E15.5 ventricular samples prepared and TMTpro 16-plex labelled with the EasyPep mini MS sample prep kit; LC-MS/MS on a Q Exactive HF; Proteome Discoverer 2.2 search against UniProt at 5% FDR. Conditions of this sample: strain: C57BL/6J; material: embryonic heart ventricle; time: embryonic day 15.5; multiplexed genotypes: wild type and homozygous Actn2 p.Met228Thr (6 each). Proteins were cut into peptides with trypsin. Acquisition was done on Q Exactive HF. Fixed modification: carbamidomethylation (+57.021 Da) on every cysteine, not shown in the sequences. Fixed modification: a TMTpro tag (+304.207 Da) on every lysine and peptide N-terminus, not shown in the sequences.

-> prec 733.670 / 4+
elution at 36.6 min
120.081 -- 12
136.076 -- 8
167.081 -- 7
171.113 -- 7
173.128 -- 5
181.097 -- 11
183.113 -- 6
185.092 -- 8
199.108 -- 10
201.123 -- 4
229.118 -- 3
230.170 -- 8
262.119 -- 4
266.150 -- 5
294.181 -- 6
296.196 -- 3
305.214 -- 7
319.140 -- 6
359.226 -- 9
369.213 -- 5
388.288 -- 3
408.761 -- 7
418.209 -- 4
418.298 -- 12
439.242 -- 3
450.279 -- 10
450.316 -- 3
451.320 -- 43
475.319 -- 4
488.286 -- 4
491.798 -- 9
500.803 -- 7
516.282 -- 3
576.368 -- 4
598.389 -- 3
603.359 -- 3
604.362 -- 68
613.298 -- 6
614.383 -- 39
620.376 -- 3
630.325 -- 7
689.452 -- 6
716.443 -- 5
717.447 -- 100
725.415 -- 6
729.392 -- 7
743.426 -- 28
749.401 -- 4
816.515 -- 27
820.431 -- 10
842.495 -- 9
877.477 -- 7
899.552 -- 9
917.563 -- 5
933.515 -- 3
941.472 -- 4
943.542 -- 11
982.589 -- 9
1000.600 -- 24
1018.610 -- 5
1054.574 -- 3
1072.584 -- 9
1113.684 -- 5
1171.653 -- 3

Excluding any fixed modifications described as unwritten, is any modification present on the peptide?
No, nothing to report.

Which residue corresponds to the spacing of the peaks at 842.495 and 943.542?
Gap 101.047: threonine (T), residue mass 101.048.

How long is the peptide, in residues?
Length: 21 residues.

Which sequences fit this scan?
LGEIVTTIPTIGFNVETVEYK (99%)

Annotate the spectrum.
Imm-F = 120.08 | Imm-Y = 136.08 | internal IG = 171.11 | internal VT-CO = 173.13 | internal PT-H2O = 181.10 | internal VT-H2O = 183.11 | internal PT = 199.11 | internal VT = 201.12 | internal VE = 229.12 | internal FN = 262.12 | cleaved tag = 305.21 | internal GFN = 319.14 | internal PTIG = 369.21 | internal GFNV = 418.21 | b1 = 418.30 | y1 = 451.32 | b2 = 475.32 | internal PTIGF = 516.28 | a3 = 576.37 | b3 = 604.36 | y2 = 614.38 | internal PTIGFN = 630.33 | a4 = 689.45 | b4 = 717.45 | y3-H2O = 725.42 | y3 = 743.43 | b5 = 816.52 | y4 = 842.50 | b6-H2O = 899.55 | b6 = 917.56 | y5 = 943.54 | b7-H2O = 1000.60 | b7 = 1018.61 | y6-H2O = 1054.57 | y6 = 1072.58 | b8-H2O = 1113.68 | y7 = 1171.65
Probably mixed in: LAMQEFMILPVGASSFR (3+, m/z 734.40): b3 = 620.38 | y8 = 820.43 | b5 = 877.48 | y9 = 933.52